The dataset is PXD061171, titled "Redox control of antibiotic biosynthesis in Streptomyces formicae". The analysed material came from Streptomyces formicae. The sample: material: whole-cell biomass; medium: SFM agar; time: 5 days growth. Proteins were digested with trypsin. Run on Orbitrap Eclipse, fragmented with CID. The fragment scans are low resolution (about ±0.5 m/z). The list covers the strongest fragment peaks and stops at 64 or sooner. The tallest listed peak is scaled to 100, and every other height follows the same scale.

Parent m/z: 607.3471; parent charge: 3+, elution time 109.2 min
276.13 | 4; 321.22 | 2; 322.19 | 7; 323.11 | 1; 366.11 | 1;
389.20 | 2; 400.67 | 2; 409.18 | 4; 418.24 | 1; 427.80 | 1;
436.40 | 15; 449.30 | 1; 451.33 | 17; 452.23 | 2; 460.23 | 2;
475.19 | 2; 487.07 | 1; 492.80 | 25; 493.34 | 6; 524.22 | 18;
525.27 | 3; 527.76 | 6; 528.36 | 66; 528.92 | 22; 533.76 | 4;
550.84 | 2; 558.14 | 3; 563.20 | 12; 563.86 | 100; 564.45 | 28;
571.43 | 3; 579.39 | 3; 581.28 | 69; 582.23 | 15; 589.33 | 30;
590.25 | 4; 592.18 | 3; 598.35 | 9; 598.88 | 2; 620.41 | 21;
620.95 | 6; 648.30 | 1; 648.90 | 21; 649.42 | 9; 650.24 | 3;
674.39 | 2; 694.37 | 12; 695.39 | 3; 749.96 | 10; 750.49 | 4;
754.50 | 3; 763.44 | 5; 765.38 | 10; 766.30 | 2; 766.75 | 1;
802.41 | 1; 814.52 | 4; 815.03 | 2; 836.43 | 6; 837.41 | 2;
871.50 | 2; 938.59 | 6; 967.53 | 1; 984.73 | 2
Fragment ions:
322.19,y(2) +FR
409.18,y(3) +S
524.22,y(4) +D
581.28,y(5) +G
694.37,y(6) +L
765.38,y(7) +A
836.43,y(8) +A
871.50,b(6)
436.40,b(6)(2+)
492.80,b(7)(2+) +L
528.36,b(8)(2+) +A
563.86,b(9)(2+) +A
620.41,b(10)(2+) +L
648.90,b(11)(2+) +G
749.96,b(13)(2+) +DS
563.20,y(5)-H2O
814.52,b(14)-H2O(2+)
525.27,y(4) iso1
582.23,y(5) iso1
695.39,y(6) iso1
766.30,y(7) iso1
837.41,y(8) iso1
Ranked matches:
  (+304.21)-LPVADALAALGDSFR [firm]
Modifications: a TMTpro tag on the N-terminus
Precursor mass error: +1.7 ppm
Matched intensity: 67%
Protein: HTH domain of SpoOJ/ParA/ParB/repB family protein (KY5_1692, A0A291Q4K7)
Species: Streptomyces formicae